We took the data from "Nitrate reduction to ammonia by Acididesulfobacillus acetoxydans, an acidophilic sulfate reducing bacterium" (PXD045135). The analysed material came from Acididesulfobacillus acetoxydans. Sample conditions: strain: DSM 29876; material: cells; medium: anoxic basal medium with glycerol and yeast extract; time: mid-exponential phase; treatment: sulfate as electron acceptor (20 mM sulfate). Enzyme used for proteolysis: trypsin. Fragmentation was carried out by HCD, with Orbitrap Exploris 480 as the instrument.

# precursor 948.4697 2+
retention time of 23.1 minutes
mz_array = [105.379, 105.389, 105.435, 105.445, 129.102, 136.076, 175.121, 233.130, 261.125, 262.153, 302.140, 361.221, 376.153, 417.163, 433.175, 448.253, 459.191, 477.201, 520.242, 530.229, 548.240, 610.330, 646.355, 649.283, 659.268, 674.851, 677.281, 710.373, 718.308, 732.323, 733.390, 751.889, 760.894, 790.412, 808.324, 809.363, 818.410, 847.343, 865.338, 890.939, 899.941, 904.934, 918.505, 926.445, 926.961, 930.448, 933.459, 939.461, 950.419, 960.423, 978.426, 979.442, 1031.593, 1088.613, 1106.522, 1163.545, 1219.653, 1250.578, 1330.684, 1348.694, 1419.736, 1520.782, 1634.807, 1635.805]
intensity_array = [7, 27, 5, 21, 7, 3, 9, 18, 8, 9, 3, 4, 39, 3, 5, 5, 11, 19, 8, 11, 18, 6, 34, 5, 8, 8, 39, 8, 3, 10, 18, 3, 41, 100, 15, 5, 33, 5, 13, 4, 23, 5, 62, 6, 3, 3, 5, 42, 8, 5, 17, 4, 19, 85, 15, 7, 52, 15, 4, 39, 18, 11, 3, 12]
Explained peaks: 175.12: y1 | 262.15: y2 | 361.22: y3 | 448.25: y4 | 646.36: y6 | 733.39: y7 | 790.41: y8 | 918.51: y9 | 1031.59: y10 | 1088.61: y11 | 1219.65: y12 | 610.33: y12 2+ | 1348.69: y13 | 674.85: y13 2+ | 1419.74: y14 | 710.37: y14 2+ | 1520.78: y15 | 760.89: y15 2+ | 1635.81: y16 | 818.41: y16 2+ | 899.94: y17 2+ | 261.13: b2 | 376.15: b3 | 477.20: b4 | 548.24: b5 | 677.28: b6 | 808.32: b7 | 865.34: b8 | 978.43: b9 | 1106.52: b10 | 1163.55: b11 | 1250.58: b12 | 1330.68: y13-H2O | 751.89: y15-H2O 2+ | 890.94: y17-H2O 2+ | 459.19: b4-H2O | 530.23: b5-H2O | 659.27: b6-H2O | 960.42: b9-H2O | 233.13: a2 | 520.24: a5 | 649.28: a6 | 939.46: precursor-H2O 2+ | 417.16: DTAE internal | 433.18: TAEM internal | 136.08: imm Y
Likeliest peptide: PYDTAEMGLKGSPTSVSR (99%)
Formula: C80H130N22O29S
Precursor mass error: +8.1 ppm
Matched intensity: 88%
Bond coverage: 16 of 17
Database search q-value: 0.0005
Protein: Electron transfer flavoprotein small subunit (DEACI_2541, A0A8S0WZA0)
Location: 213-230
Protein's organism: Acididesulfobacillus acetoxydans
Specificity: one end was not made by the enzyme